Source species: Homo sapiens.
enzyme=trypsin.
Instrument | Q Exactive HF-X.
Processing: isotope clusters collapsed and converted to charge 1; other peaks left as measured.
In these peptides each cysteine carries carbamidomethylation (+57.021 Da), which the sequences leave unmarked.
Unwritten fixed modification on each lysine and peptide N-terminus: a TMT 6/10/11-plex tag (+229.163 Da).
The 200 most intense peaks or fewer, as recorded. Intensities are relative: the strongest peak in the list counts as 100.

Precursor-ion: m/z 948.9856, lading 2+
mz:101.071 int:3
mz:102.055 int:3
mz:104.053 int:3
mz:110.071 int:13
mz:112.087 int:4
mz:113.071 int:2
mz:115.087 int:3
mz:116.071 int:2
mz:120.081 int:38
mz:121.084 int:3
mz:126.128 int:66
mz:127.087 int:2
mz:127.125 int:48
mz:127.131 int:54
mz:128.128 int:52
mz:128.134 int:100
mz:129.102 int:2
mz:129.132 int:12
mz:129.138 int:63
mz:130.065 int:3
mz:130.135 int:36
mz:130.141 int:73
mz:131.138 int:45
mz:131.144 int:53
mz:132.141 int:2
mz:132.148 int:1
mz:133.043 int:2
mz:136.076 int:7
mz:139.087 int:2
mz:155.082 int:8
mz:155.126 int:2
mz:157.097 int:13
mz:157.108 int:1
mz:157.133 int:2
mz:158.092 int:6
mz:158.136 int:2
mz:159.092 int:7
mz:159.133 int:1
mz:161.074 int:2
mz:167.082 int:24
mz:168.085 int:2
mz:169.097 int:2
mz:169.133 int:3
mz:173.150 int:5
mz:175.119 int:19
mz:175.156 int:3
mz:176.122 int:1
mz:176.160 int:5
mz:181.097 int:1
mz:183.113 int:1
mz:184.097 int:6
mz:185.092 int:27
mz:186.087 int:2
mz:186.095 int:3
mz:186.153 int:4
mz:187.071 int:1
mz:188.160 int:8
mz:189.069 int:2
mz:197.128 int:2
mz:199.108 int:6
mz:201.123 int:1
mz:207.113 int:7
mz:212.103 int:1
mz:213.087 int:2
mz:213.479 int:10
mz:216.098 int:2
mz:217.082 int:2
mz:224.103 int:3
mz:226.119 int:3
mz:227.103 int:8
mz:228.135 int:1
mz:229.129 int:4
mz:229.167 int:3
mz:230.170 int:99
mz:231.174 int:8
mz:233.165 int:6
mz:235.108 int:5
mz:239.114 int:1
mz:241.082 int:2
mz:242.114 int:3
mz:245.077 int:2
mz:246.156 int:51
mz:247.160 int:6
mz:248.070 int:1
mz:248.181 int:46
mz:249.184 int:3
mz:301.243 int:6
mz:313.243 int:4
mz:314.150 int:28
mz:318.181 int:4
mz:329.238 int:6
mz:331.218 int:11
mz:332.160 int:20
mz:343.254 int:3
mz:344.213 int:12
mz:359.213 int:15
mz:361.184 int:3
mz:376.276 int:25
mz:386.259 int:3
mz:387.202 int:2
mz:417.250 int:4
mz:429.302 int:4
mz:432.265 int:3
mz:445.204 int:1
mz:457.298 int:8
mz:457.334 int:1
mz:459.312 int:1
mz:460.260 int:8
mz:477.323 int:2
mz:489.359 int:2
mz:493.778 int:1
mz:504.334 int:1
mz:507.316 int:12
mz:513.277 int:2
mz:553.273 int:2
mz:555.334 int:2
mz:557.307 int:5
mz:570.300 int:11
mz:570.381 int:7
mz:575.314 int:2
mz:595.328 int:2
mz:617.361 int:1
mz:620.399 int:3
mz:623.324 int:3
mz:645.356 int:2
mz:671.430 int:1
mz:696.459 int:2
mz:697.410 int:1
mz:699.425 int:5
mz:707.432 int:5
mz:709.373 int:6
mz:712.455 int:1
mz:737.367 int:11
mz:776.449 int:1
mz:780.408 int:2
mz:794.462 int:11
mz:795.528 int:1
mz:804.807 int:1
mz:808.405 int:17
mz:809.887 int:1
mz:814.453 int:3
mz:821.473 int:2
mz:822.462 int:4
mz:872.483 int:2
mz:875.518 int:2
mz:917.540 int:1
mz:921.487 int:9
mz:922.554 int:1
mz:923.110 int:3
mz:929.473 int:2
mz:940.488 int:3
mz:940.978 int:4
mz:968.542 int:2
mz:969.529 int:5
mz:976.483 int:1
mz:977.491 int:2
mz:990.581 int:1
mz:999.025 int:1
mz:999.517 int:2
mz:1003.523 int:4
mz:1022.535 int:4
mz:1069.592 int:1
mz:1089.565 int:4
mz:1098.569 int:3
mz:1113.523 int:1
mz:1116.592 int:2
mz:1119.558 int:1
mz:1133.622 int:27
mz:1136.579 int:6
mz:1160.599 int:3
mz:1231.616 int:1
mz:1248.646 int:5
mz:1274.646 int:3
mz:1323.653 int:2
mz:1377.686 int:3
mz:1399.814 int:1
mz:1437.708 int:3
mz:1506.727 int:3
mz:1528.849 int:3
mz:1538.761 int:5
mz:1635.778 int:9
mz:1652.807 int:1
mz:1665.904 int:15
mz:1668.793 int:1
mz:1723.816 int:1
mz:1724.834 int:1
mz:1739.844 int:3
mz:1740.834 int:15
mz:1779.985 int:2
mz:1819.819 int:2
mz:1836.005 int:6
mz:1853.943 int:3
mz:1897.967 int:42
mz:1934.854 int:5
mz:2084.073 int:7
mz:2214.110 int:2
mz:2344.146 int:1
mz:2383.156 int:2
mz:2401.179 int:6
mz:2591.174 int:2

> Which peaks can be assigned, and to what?
175.119 y1 +R, 246.156 y2 +A, 361.184 y3 +D, 575.314 y5 +LT, 976.483 y8 +TNW, 1089.565 y9 +L, 1160.599 y10 +A, 1274.646 y11 +N, 1437.708 y12 +Y, 1538.761 y13 +T, 359.213 b1 +E, 460.260 b2 +T, 623.324 b3 +Y, 737.367 b4 +N, 808.405 b5 +A, 921.487 b6 +L, 1022.535 b7 +T, 1136.579 b8 +N, 157.108 y1-H2O, 158.092 y1-NH3, 229.129 y2-NH3, 445.204 y4-NH3, 557.307 y5-H2O, 1119.558 b8-NH3, 331.218 a1, 432.265 a2, 595.328 a3, 709.373 a4, 780.408 a5, 102.055 imm(E), 112.087 imm(R-NH3), 136.076 imm(Y), 159.092 imm(W), 230.170 whole tag, 126.128 reporter, 127.125 reporter, 127.131 reporter, 128.128 reporter, 128.134 reporter, 129.132 reporter, 129.138 reporter, 130.135 reporter, 130.141 reporter, 131.138 reporter, 131.144 reporter, 132.141 reporter iso1, 132.148 reporter iso1, 176.122 y1 iso1, 231.174 whole tag iso1, 247.160 y2 iso1

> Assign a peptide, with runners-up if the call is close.
- ETYNALTNWLTDAR (0.99)

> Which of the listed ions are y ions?
y1, y2, y3, y5, y8, y9, y10, y11, y12 and y13.

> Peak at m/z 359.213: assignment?
m/z 359.213: b1, the first residue (E), charge 1+.